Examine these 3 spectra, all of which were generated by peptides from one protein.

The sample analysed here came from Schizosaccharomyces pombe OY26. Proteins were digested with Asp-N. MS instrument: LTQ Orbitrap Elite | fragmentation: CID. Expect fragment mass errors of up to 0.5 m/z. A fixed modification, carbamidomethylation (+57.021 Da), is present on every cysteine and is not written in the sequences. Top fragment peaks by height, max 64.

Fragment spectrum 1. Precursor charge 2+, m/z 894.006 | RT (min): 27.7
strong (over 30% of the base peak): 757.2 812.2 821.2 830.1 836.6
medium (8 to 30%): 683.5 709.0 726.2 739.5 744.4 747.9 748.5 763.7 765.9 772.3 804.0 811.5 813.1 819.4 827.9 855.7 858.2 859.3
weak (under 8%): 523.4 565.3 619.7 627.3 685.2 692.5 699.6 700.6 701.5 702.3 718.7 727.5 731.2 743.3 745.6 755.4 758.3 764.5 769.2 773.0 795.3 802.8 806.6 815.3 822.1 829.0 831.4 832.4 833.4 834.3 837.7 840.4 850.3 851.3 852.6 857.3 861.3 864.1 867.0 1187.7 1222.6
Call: DRHRSSFKKLQEKK (confidence 98%)
Annotation:
b13(2+)	821.2
y13(2+)	836.6
b12(2+)	757.2
b6	739.5
b4	565.3
y5-H2O	627.3
y10	1222.6
y6-H2O	755.4

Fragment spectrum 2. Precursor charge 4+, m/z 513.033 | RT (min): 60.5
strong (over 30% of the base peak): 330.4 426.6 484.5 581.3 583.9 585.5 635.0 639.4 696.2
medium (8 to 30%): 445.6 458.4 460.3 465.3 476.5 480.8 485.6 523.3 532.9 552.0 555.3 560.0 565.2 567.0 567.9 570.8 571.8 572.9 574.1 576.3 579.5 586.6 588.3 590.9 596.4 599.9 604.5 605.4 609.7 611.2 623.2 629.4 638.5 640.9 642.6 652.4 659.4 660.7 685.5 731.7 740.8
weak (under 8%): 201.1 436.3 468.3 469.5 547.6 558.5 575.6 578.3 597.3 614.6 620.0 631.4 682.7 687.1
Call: DAGRRFKSLETEAKKLAE (confidence 99%)
Annotation:
b12(2+)	696.2
b17(3+)	635.0
y6(2+)	330.4
y5	588.3
y6	659.4
y4	460.3
b13(2+)	731.7
b11(2+)	631.4

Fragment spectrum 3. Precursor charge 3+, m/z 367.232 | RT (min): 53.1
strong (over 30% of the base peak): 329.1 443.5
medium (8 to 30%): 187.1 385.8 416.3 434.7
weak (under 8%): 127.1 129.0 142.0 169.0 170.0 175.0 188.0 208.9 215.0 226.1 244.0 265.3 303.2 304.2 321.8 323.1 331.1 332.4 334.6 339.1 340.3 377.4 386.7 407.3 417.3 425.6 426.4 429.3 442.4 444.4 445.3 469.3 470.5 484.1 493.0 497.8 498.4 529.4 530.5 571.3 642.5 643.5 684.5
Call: DVDKLLLKR (confidence 99%)
Annotation:
y7(2+)	443.5
y8(3+)	329.1
a2	187.1
y6(2+)	385.8
y7-NH3(2+) or y7-H2O(2+)	434.7
y3	416.3
y4	529.4
y5	642.5
y2	303.2
y8(2+)	493.0
y1	175.0
y5(2+)	321.8
y4(2+)	265.3
y3 iso1	417.3
y4 iso1	530.5
y5 iso1	643.5
b5	571.3

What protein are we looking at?
Protein hob1 (hob1, O74352).

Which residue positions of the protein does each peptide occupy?
DAGRRFKSLETEAKKLAE (34-51), DVDKLLLKR (141-149), DRHRSSFKKLQEKK (157-170).

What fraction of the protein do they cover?
Coverage: 41 of 466 residues, 9%.